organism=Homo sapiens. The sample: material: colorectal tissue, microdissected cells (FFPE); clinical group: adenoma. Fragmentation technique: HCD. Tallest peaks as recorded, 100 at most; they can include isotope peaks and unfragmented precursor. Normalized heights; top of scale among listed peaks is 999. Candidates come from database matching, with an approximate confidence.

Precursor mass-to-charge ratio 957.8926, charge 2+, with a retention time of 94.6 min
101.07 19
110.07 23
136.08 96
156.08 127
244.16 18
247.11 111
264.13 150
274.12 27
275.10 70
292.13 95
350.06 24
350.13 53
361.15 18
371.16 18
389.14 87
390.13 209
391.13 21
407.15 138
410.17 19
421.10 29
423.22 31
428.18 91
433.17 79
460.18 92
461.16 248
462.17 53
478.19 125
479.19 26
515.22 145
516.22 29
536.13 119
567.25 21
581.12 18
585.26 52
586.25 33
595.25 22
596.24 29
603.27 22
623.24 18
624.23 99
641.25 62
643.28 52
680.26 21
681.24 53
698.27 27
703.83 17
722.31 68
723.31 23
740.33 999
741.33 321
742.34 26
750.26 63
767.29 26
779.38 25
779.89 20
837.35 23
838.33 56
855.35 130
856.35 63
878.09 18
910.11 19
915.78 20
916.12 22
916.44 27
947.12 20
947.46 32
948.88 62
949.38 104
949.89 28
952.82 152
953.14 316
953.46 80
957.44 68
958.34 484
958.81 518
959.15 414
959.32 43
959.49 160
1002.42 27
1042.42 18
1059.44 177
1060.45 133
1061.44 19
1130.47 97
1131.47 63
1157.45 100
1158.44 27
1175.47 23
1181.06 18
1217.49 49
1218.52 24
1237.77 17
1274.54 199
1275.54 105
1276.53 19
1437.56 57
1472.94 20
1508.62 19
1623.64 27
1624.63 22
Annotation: y1 = 156.08, y3 = 371.16, y4 = 428.18, y5 = 515.22, y6 = 586.25, y7 = 643.28, y8 = 740.33, y9 = 855.35, y10 = 1002.42, y11 = 1059.44, y12 = 1130.47, y13 = 1217.49, y14 = 1274.54, y16 = 1508.62, y17 = 1623.64, b2 = 292.13, b3 = 407.15, b4 = 478.19, b5 = 641.25, b6 = 698.27, b11 = 1175.47, y4-H2O = 410.17, y8-H2O = 722.31, y9-H2O = 837.35, b2-H2O = 274.12, b2-NH3 = 275.10, b3-H2O = 389.14, b3-NH3 = 390.13, b4-H2O = 460.18, b4-NH3 = 461.16, b5-H2O = 623.24, b5-NH3 = 624.23, b6-H2O = 680.26, b6-NH3 = 681.24, b7-H2O = 767.29, b8-H2O = 838.33, b10-H2O = 1042.42, b11-H2O = 1157.45, a1 = 101.07, a2 = 264.13, precursor-H2O(2+) = 948.88, precursor-NH3(2+) = 949.38, int(YDA) = 350.13, immonium H = 110.07, immonium Y = 136.08, b3-NH3+i = 391.13, b4-NH3+i = 462.17, b4+i = 479.19, y5+i = 516.22, y8-H2O+i = 723.31, y8+i = 741.33, y8+2i = 742.34, y9+i = 856.35, precursor-NH3(2+)+i = 949.89, y11+i = 1060.45, y11+2i = 1061.44, y12+i = 1131.47, b11-H2O+i = 1158.44, y14+i = 1275.54, y14+2i = 1276.53, y17+i = 1624.63
Leading candidate: QYDAYGSAGFDPGASGSQH - almost certain, 99%
Modifications: none
Molecular formula: C82H111N23O31
Theoretical neutral mass: 1913.7816 Da
Cleavages seen: 16 of 18
From protein: DnaJ homolog subfamily A member 3, mitochondrial (DNAJA3, Q96EY1)
Position in protein: 153-171
Protein's organism: Homo sapiens
Order not shown by the fragments: Q1-Y2, S17-Q18